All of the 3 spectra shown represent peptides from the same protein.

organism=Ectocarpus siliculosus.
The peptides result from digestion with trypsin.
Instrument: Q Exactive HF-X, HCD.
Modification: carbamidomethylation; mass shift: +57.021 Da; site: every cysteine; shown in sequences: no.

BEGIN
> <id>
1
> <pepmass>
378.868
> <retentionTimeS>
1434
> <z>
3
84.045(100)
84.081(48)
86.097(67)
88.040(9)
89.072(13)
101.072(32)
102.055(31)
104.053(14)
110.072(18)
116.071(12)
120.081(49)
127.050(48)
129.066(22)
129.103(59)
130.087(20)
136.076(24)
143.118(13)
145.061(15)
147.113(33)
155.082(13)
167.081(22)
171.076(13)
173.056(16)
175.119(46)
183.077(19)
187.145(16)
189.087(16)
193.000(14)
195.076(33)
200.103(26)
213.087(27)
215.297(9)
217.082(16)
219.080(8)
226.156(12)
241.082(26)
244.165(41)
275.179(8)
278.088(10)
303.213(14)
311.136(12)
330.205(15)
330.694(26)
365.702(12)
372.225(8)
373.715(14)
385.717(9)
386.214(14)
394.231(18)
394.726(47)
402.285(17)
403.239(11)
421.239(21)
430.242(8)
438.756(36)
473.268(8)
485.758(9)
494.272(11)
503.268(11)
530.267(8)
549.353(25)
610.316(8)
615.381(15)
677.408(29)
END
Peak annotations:
147.113  y1
303.213  y2
402.285  y3
549.353  y4
275.179  y4++
677.408  y5
403.239  y6++
438.756  y7++
129.103  y1-H2O
130.087  y1-NH3
330.694  y5-NH3++
394.726  y6-NH3++
430.242  y7-NH3++
494.272  y8-H2O++
241.082  b2-H2O
102.055  a1
84.045  imm. E-H2O
84.081  imm. K-NH3
101.072  imm. Q
120.081  imm. F
Interpretation: EEAQQFVRK [99%]

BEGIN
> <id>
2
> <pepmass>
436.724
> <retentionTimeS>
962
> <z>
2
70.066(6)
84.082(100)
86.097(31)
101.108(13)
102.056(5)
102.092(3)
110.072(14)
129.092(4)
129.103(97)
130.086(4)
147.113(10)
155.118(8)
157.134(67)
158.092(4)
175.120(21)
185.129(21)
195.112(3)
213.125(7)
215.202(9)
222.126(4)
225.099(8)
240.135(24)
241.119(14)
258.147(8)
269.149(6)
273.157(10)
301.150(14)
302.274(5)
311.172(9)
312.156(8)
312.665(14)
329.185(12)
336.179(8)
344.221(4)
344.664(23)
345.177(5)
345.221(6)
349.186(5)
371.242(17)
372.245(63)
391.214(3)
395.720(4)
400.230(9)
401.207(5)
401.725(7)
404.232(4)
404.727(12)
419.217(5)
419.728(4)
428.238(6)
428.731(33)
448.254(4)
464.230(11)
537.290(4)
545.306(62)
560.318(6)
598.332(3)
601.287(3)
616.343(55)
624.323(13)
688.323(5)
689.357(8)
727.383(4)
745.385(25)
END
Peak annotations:
175.120  y1
464.230  y4
601.287  y5
301.150  y5++
688.323  y6
344.664  y6++
401.207  y7++
185.129  b2
158.092  y1-NH3
400.230  y4-CH4SO
537.290  y5-CH4SO
269.149  y5-CH4SO++
624.323  y6-CH4SO
312.665  y6-CH4SO++
391.214  b4-H2O
157.134  a2
404.727  prec-CH4SO++
86.097  imm. L/I
110.072  imm. H
Interpretation: AISHAM(ox)AR [99%]

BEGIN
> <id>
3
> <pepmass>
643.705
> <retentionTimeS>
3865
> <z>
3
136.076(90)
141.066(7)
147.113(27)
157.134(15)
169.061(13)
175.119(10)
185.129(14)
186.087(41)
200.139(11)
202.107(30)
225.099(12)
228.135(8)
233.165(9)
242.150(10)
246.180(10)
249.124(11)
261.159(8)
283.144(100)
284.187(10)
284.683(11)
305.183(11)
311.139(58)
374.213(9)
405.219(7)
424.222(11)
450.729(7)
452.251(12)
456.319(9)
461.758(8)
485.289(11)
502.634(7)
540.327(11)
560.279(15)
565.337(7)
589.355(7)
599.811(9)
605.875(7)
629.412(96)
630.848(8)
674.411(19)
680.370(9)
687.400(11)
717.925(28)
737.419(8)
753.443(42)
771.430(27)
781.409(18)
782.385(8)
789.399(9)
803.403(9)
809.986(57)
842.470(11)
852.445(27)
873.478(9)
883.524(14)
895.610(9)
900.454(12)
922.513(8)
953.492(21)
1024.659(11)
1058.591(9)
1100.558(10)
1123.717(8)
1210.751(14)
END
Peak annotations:
147.113  y1
246.180  y2
456.319  y4
895.610  y8
1024.659  y9
1123.717  y10
1210.751  y11
605.875  y11++
674.411  y12++
717.925  y13++
753.443  y14++
502.634  y14+++
809.986  y15++
540.327  y15+++
883.524  y16++
311.139  b2
424.222  b3
842.470  b15++
283.144  a2
157.134  LA-CO internal
185.129  LA internal
225.099  SH internal
233.165  FL-CO internal
261.159  FL internal
136.076  imm. Y
Interpretation: YFLASHSVELGRLPLVK [99%]
Likely also present: ANFTATDIFTGK, charge 2, m/z 643.33; its peaks: b2 186.087, y3 305.183, y4 452.251, y5 565.337, y7 781.409, y8 852.445, y9 953.492, y10 1100.558

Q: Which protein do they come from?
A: Proteasome subunit beta (Esi_0208_0005, D7FQT3).

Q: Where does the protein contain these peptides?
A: YFLASHSVELGRLPLVK (81-97), EEAQQFVRK (170-178), AISHAMAR (179-186).

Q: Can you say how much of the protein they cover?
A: 34/218 residues (16%).